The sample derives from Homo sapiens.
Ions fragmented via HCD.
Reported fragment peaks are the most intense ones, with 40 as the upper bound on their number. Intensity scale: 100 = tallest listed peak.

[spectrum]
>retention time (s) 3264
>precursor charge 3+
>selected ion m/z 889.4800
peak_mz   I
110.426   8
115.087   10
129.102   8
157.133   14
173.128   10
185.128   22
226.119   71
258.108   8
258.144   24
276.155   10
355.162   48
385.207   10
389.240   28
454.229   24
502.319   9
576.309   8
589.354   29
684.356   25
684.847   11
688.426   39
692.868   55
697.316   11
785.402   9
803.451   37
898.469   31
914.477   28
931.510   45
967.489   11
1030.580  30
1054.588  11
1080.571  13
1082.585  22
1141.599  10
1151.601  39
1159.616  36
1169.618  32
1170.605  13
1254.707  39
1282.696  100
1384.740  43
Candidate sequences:
1. [Acetyl]-GDATVRQKIASLPQEVQDVSLLEK (fair)
2. GDATVRQK[Acetyl]IASLPQEVQDVSLLEK (speculative)
From protein: Regulation of nuclear pre-mRNA domain-containing protein 1B (RPRD1B, Q9NQG5) | Protein positions: 193-216 | Neutral mass: 2665.418 Da
Marked peaks for the leading candidate:
m/z 276.155: y2
m/z 389.240: y3
m/z 502.319: y4
m/z 589.354: y5
m/z 688.426: y6
m/z 803.451: y7
m/z 931.510: y8
m/z 1030.580: y9
m/z 1159.616: y10
m/z 1384.740: y12
m/z 692.868: y12^2
m/z 898.469: b8
m/z 1082.585: b10
m/z 1169.618: b11
m/z 1282.696: b12
m/z 129.102: y1-H2O
m/z 258.144: y2-H2O
m/z 914.477: y8-NH3
m/z 1141.599: y10-H2O
m/z 684.356: y12-NH3^2
m/z 1151.601: b11-H2O
m/z 576.309: b11-H2O^2
m/z 258.108: a3
m/z 1254.707: a12
m/z 157.133: int IA-CO
m/z 185.128: int IA
m/z 226.119: int PQ
m/z 355.162: int PQE
m/z 454.229: int PQEV
m/z 697.316: int PQEVQD